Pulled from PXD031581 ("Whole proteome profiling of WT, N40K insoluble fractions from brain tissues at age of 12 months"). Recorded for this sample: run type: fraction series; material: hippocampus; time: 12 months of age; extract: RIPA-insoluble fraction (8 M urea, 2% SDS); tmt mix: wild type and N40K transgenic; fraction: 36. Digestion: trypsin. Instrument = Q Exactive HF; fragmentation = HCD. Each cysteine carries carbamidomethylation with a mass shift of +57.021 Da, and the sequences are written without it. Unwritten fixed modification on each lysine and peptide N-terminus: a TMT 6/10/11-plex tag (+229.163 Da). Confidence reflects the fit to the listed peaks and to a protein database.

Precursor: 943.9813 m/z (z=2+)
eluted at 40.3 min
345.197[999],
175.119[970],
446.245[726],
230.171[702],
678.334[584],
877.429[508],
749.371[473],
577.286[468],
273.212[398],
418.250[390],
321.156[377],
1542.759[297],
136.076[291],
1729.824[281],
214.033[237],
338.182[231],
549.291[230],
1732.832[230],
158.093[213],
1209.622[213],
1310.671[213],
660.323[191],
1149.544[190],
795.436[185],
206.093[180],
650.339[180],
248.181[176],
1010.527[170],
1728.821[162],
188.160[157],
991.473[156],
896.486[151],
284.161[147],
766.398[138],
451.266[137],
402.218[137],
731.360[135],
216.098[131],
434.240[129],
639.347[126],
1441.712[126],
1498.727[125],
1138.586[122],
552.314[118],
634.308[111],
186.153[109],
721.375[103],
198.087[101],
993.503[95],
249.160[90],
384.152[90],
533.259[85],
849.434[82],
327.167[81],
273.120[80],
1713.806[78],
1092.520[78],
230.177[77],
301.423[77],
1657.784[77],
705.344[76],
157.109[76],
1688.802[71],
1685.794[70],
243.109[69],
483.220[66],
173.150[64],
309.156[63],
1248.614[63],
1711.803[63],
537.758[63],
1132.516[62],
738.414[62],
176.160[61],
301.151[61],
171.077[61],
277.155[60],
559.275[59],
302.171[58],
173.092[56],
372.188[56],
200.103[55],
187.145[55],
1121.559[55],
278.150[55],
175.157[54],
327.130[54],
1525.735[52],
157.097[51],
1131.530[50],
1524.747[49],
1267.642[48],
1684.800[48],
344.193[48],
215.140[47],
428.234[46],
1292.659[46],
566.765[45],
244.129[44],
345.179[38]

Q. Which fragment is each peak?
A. 136.08 is Y immonium, 157.10 is internal GV, 157.11 is y1-H2O, 158.09 is y1-NH3, 173.09 is internal TA, 175.12 is y1, 187.15 is internal TL-CO, 198.09 is internal NT-H2O, 200.10 is internal AQ, 215.14 is internal TL, 216.10 is internal NT, 230.17 is whole tag, 243.11 is internal QN, 244.13 is internal GVS, 249.16 is internal LY-CO, 273.12 is internal NTG, 277.16 is internal LY, 284.16 is internal STL-H2O, 301.15 is internal TAQ, 302.17 is internal STL, 321.16 is y2-NH3, 338.18 is y2, 345.18 is internal TGVS, 345.20 is b1, 372.19 is internal NTGV, 418.25 is a2, 428.23 is b2-H2O, 434.24 is y3-NH3, 446.25 is b2, 451.27 is y3, 549.29 is a3, 552.31 is y4, 559.28 is b3-H2O, 577.29 is b3, 639.35 is y5, 650.34 is a4, 660.32 is b4-H2O, 678.33 is b4, 721.38 is a5, 731.36 is b5-H2O, 738.41 is y6, 749.37 is b5, 795.44 is y7, 849.43 is a6, 877.43 is b6, 896.49 is y8, 991.47 is b7, 993.50 is y9-NH3, 1010.53 is y9, 1092.52 is b8, 1121.56 is y10-NH3, 1131.53 is b9-H2O, 1132.52 is b9-NH3, 1138.59 is y10, 1149.54 is b9, 1209.62 is y11, 1248.61 is b10, 1292.66 is y12-H2O, 1310.67 is y12, 1441.71 is y13, 1524.75 is y14-H2O, 1525.74 is y14-NH3, 1542.76 is y14

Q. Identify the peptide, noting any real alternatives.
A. DTMTAQNTGVSTLYR [confident]

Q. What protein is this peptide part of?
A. Catenin delta-2 (Ctnnd2, O35927), residues 1133 to 1147.

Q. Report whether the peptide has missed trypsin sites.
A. Missed sites: 0.

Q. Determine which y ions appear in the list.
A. y1, y2, y3, y4, y5, y6, y7, y8, y9, y10, y11, y12, y13 and y14.

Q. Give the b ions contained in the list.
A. b1, b2, b3, b4, b5, b6, b7, b8, b9 and b10.